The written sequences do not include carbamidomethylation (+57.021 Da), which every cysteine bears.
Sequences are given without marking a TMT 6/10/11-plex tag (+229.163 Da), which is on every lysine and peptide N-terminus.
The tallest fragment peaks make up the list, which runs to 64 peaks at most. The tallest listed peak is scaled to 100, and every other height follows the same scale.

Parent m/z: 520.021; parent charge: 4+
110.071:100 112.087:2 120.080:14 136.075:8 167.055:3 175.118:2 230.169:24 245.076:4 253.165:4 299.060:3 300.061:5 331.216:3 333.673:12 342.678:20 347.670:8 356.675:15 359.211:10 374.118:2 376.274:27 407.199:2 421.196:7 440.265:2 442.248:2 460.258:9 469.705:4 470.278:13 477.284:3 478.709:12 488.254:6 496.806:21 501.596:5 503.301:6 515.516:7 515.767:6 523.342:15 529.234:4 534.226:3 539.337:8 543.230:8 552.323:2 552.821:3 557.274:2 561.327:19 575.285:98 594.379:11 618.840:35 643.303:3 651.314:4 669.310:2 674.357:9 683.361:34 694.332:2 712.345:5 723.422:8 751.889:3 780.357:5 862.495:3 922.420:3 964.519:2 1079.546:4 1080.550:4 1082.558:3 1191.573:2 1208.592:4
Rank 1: ETDHEDELREAFK
Reliability: near certain, 99%
Monoisotopic mass: 2076.0529 Da
Intensity explained: 80%
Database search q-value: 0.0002
Residues the ladder does not order: none
Peak assignments:
| m/z | ion |
|---|---|
| 110.071 | H immonium |
| 575.285 | b3 |
| 618.840 | y8(2+) |
| 683.361 | y9(2+) |
| 376.274 | y1 |
| 230.169 | cleaved tag |
| 496.806 | y6(2+) |
| 561.327 | y7(2+) |
| 356.675 | b4(2+) |
| 523.342 | y2 |
| 120.080 | F immonium |
| 478.709 | b6(2+) |
| 594.379 | y3 |
| 359.211 | b1 |
| 460.258 | b2 |
| 674.357 | y9-H2O(2+) |
| 723.422 | y4 |
| 543.230 | b7(2+) |
| 347.670 | b4-H2O(2+) |
| 421.196 | b5(2+) |
| 515.516 | precursor-H2O(4+) |
| 515.767 | precursor-NH3(4+) |
| 501.596 | y10(3+) |
| 712.345 | b4 |
| 469.705 | b6-H2O(2+) |
| 245.076 | int. ED |
| 751.889 | y10(2+) |
| 552.821 | y7-H2O(2+) isotope |
| 331.216 | a1 |
| 534.226 | b7-H2O(2+) |
| 862.495 | y5-NH3 |
| 557.274 | b3-H2O |
| 440.265 | y5(2+) |
| 374.118 | int. EDE |
| 442.248 | b2-H2O |
| 112.087 | R-NH3 immonium |
| 694.332 | b4-H2O |
| 552.323 | y7-H2O(2+) |
| 669.310 | b9-NH3(2+) |

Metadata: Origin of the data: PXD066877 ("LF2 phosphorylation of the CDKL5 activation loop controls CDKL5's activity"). Organism of origin: Chlamydomonas reinhardtii. Sample conditions: method: TMT 6-plex, Q Exactive Plus. The digesting enzyme was trypsin. Fragmentation by HCD.